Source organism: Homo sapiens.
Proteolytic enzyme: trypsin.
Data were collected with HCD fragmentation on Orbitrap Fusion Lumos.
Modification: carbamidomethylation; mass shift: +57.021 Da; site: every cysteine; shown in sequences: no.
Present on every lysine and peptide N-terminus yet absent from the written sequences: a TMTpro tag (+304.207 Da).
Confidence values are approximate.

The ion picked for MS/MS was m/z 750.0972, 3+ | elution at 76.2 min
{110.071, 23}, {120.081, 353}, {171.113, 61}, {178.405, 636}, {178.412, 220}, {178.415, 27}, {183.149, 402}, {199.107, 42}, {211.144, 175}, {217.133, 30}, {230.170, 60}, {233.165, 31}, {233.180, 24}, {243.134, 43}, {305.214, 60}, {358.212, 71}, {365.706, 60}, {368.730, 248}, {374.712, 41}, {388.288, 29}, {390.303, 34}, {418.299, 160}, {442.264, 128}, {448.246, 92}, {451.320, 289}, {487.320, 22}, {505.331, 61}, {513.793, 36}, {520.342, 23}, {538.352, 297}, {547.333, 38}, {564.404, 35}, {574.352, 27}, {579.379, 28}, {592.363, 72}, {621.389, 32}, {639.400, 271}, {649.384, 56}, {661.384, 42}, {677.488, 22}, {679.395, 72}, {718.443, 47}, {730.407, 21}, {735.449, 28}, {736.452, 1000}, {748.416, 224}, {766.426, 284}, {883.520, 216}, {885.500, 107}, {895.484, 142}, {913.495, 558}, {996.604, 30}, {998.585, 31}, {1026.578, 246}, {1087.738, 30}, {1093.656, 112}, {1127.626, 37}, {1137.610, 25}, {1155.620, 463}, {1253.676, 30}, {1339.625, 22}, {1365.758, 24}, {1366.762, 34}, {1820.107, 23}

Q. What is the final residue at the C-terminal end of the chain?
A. Lysine (K).

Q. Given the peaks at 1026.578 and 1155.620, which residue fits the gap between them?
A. Observed 129.042, residue mass 129.043, matched to glutamate (E).

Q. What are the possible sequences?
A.
1) ISSSSFIEPIFPTSK, probability 0.99

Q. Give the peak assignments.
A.
- imm. F, 120.081
- int. PT-CO, 171.113
- int. PI-CO, 183.149
- int. PT, 199.107
- int. PI, 211.144
- int. IE, 243.134
- cleaved tag, 305.214
- int. PIF, 358.212
- y4++, 368.730
- a1+, 390.303
- b1+, 418.299
- y5++, 442.264
- y1+, 451.320
- b2-H2O+, 487.320
- b2+, 505.331
- y2-H2O+, 520.342
- y2+, 538.352
- y7++, 547.333
- b3-H2O+, 574.352
- b3+, 592.363
- y3-H2O+, 621.389
- y3+, 639.400
- b4-H2O+, 661.384
- b4+, 679.395
- y4-H2O+, 718.443
- y4+, 736.452
- b5-H2O+, 748.416
- b5+, 766.426
- y5+, 883.520
- a6+, 885.500
- b6-H2O+, 895.484
- b6+, 913.495
- y6+, 996.604
- a7+, 998.585
- b7+, 1026.578
- y7+, 1093.656
- a8+, 1127.626
- b8-H2O+, 1137.610
- b8+, 1155.620
- b10+, 1365.758
- b10+ iso1, 1366.762

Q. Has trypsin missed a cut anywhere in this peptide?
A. None were missed.